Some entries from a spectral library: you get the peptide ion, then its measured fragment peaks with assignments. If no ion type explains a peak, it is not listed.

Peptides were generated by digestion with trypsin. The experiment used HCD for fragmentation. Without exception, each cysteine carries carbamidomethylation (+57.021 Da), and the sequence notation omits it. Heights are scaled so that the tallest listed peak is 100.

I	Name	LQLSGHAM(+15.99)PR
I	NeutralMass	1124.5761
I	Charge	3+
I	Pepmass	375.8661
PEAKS
m/z 771.357 intensiteit 16 (y7)
m/z 707.359 intensiteit 31 (y7-CH4SO)
m/z 684.324 intensiteit 13 (y6)
m/z 620.326 intensiteit 19 (y6-CH4SO)
m/z 563.305 intensiteit 11 (y5-CH4SO)
m/z 490.244 intensiteit 42 (y4)
m/z 426.247 intensiteit 47 (y4-CH4SO)
m/z 419.208 intensiteit 10 (y3)
m/z 386.182 intensiteit 17 (y7^2)
m/z 355.210 intensiteit 19 (y3-CH4SO)
m/z 354.184 intensiteit 10 (y7-CH4SO^2)
m/z 342.666 intensiteit 9 (y6^2)
m/z 314.156 intensiteit 12 (y5^2)
m/z 310.667 intensiteit 8 (y6-CH4SO^2)
m/z 282.157 intensiteit 16 (y5-CH4SO^2)
m/z 282.120 intensiteit 11 (internal SGH)
m/z 272.172 intensiteit 31 (y2)
m/z 242.150 intensiteit 20 (b2)
m/z 225.124 intensiteit 15 (b2-NH3)
m/z 214.155 intensiteit 17 (a2)
m/z 175.119 intensiteit 41 (y1)
m/z 110.072 intensiteit 100 (imm. H)
Confidence: 0.99